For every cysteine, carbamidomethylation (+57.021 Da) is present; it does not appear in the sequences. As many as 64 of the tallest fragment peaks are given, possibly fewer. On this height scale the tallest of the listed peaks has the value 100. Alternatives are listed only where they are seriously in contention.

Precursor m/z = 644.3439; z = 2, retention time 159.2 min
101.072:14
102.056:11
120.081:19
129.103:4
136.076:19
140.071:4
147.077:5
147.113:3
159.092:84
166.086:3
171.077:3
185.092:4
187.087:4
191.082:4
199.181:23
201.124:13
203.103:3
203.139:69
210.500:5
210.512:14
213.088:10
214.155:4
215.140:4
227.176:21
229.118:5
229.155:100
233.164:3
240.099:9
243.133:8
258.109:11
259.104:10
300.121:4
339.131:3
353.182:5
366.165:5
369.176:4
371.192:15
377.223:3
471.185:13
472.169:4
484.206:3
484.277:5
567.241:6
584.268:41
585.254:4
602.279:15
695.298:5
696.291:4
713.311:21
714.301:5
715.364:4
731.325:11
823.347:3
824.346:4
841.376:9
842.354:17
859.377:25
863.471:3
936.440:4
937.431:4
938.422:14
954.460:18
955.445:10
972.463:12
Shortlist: {"ETSGNLEQLLLA": "90%"}
Mass error: +1.1 ppm
Share of listed intensity explained: 44%
Bond coverage: 5 of 11
Source protein: Annexin A5 (ANXA5, P08758)
Taxon: Homo sapiens
Order taken from the database: E1-L6, L11-A12
Peak identities: 101.072 [immonium Q], 102.056 [a1], 203.103 [a2], 203.139 [y2], 213.088 [b2-H2O], 259.104 [internal-SGN], 300.121 [b3-H2O], 353.182 [internal-LEQ-H2O], 371.192 [internal-LEQ], 471.185 [b5-H2O], 472.169 [b5-NH3], 484.277 [internal-LEQL], 584.268 [b6-H2O], 585.254 [b6-NH3], 602.279 [b6], 713.311 [b7-H2O], 714.301 [b7-NH3], 731.325 [b7], 841.376 [b8-H2O], 842.354 [b8-NH3], 859.377 [b8], 954.460 [b9-H2O], 955.445 [b9-NH3], 972.463 [b9]

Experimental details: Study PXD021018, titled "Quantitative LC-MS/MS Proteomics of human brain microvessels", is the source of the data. Source organism: Homo sapiens. Label-free quantitative proteomics of microvessels isolated from human brain samples to measure drug-metabolizing enzymes, transporters and other proteins for use in physiologically based pharmacokinetic models. The samples are individual donor brains. Sample conditions: material: brain microvessels; extract: tryptic peptides (FASP). Peptides were generated by digestion with trypsin. The fragmentation method was HCD, and the measurements were made on Q Exactive HF.